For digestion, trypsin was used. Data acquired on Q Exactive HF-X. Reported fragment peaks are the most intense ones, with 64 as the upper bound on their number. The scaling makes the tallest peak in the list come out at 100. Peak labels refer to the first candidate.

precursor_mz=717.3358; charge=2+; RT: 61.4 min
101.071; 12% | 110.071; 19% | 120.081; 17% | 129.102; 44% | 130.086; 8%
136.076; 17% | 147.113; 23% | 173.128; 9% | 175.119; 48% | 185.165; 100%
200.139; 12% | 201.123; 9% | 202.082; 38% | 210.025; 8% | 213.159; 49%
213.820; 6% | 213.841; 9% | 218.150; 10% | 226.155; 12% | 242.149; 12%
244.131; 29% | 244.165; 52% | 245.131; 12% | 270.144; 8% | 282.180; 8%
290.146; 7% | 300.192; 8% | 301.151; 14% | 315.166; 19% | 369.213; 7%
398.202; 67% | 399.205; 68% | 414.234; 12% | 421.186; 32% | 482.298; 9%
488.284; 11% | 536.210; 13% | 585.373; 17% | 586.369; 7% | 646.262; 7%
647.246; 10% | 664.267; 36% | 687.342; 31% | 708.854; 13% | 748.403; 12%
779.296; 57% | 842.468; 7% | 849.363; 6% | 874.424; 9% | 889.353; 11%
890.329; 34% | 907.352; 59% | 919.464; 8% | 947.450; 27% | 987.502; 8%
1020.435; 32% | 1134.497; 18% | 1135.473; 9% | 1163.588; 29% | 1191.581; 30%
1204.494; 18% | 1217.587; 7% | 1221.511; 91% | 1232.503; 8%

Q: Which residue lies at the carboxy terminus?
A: R = arginine.

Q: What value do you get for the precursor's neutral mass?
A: The m/z less the proton mass (1.00728), all multiplied by 2, is 1432.657 Da.

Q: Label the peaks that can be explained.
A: 175.12 is y1 | 290.15 is y2 | 421.19 is y3 | 536.21 is y4 | 664.27 is y5 | 779.30 is y6 | 907.35 is y7 | 1020.44 is y8 | 1221.51 is y10 | 213.16 is b2 | 300.19 is b3 | 414.23 is b4 | 646.26 is y5-H2O | 647.25 is y5-NH3 | 889.35 is y7-H2O | 890.33 is y7-NH3 | 1204.49 is y10-NH3 | 282.18 is b3-H2O | 185.17 is a2 | 202.08 is int. SN | 242.15 is int. LQ | 301.15 is int. VSN | 315.17 is int. SNL | 101.07 is imm(Q)

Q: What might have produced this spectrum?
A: LVSNLQDQDMDR [99%]

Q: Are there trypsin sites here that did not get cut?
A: Missed sites: 0.

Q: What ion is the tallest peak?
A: m/z 185.165 represents a2, namely the first 2 residues (LV), charge 1+, minus CO.

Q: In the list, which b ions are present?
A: b2, b3 and b4.

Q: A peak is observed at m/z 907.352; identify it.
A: m/z 907.352 is y7: the last 7 residues (QDQDMDR), charge 1+.